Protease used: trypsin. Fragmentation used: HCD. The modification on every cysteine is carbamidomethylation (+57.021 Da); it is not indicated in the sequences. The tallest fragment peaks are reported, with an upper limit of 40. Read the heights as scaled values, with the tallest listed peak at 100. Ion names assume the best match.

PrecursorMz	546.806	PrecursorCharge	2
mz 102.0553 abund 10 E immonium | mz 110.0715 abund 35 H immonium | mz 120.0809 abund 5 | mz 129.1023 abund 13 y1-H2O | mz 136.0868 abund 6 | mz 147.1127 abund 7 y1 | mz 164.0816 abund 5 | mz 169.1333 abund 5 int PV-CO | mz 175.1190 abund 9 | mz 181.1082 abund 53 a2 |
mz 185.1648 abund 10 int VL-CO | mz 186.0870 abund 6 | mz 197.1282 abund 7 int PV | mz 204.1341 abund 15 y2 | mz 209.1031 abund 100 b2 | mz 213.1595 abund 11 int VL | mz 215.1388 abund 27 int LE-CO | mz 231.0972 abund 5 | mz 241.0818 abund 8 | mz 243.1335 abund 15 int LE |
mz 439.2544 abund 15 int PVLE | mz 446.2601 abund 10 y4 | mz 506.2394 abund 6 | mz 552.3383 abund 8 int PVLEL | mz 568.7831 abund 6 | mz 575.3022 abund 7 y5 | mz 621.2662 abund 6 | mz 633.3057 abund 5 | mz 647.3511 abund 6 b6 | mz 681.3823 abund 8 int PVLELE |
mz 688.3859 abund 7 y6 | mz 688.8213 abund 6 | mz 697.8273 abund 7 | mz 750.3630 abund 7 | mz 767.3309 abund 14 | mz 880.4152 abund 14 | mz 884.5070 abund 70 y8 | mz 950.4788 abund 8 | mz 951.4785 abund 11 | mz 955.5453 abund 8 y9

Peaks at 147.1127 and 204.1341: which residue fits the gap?
Taking the difference yields 57.0214, in agreement with glycine (G), residue mass 57.0215.

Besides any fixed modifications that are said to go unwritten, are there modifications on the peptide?
Negative.

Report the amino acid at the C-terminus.
Lysine, symbol K.

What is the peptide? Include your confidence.
HAPVLELEGK (very high)